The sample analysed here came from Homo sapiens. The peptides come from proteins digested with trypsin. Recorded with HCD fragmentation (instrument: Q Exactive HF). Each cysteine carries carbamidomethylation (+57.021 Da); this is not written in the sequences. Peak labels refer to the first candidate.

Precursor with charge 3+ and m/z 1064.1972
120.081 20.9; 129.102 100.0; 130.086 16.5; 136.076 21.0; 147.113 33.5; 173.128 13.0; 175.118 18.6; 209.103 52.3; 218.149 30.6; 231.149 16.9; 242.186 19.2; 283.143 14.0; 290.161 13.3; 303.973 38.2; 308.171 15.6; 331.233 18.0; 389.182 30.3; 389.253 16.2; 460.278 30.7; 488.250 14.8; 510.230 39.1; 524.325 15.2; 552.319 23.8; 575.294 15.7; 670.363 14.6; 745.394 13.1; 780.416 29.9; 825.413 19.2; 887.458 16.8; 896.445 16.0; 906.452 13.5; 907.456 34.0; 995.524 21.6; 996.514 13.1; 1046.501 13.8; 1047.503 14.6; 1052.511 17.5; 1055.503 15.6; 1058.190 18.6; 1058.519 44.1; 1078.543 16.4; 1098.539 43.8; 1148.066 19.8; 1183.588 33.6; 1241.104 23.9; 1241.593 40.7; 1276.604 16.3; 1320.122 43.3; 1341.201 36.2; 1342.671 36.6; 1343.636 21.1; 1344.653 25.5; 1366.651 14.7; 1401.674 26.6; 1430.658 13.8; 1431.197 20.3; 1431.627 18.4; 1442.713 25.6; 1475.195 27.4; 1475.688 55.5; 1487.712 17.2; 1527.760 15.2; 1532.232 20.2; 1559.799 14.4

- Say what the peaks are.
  [(147.113, "y1"), (218.149, "y2"), (331.233, "y3"), (460.278, "y4"), (575.294, "y5"), (1559.799, "y14"), (780.416, "y14 2+"), (887.458, "y16 2+"), (1098.539, "y19 2+"), (1148.066, "y20 2+"), (1183.588, "y21 2+"), (1241.104, "y22 2+"), (1276.604, "y23 2+"), (1320.122, "y24 2+"), (1401.674, "y25 2+"), (1475.195, "y26 2+"), (242.186, "b2"), (389.253, "b3"), (552.319, "b4"), (825.413, "b7"), (896.445, "b8"), (995.524, "b9"), (1430.658, "b25 2+"), (129.102, "y1-H2O"), (130.086, "y1-NH3"), (524.325, "a4"), (1058.190, "parent-H2O 3+"), (1058.519, "parent-NH3 3+"), (120.081, "Imm-F"), (136.076, "Imm-Y"), (1475.688, "y26 2+ iso1")]

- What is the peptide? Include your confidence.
  1. KLFYSADAVCFDVDSTVIREEGIDELAK, 99%

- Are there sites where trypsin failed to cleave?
  2 altogether: after K1 and R19.

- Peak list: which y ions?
  y1, y2, y3, y4, y5, y14, y16, y19, y20, y21, y22, y23, y24, y25 and y26.